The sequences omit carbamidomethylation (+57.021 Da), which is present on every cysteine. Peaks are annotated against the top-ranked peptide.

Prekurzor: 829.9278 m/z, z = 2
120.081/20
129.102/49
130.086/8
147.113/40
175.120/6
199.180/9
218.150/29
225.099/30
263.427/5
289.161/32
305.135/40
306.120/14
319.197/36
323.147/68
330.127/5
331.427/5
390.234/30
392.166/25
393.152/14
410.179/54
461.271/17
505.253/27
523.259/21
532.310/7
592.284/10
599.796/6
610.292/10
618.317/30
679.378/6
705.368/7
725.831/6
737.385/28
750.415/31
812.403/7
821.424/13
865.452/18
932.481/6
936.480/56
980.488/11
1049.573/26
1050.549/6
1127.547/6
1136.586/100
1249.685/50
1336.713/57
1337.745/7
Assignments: y1 +K at 147.113 | y2 +A at 218.150 | y3 +T at 319.197 | y4 +A at 390.234 | y5 +A at 461.271 | y6 +A at 532.310 | y7 +F at 679.378 | y8 +A at 750.415 | y10 +AD at 936.480 | y11 +L at 1049.573 | y12 +S at 1136.586 | y13 +L at 1249.685 | y14 +S at 1336.713 | y15++ +H at 737.385 | b3 +ANH at 323.147 | b4 +S at 410.179 | b5 +L at 523.259 | b6 +S at 610.292 | b10 at 980.488 | b11 +F at 1127.547 | b12++ +A at 599.796 | y1-H2O at 129.102 | y1-NH3 at 130.086 | b3-H2O at 305.135 | b3-NH3 at 306.120 | b4-H2O at 392.166 | b4-NH3 at 393.152 | b5-H2O at 505.253 | b6-H2O at 592.284 | b7-H2O at 705.368 | parent-NH3++ at 821.424 | int HS at 225.099 | immonium F at 120.081
Peptide: ANHSLSLADAFAAATAK (99%)
Modified residues: none; Monoisotopic mass: 1657.8424 Da; Share of listed intensity explained: 87%; Bonds covered: 14 of 16; From protein: PilT protein domain protein (NVIE_009390, A0A060HER6); Position in protein: 92-108; Organism: Nitrososphaera viennensis; Observed mass: 1657.841 Da

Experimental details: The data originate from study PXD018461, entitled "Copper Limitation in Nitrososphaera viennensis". The analysed material came from Nitrososphaera viennensis EN76. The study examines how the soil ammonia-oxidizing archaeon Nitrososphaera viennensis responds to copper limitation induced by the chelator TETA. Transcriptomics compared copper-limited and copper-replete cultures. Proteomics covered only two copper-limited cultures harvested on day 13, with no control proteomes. Sample conditions: strain: EN76; material: cells; treatment: copper limitation (TETA chelator); time: 13 days; extract: TRIzol protein extract. Proteins were digested with trypsin. MS instrument: Q Exactive Plus. Processing: isotope clusters collapsed and converted to charge 1; other peaks left as measured.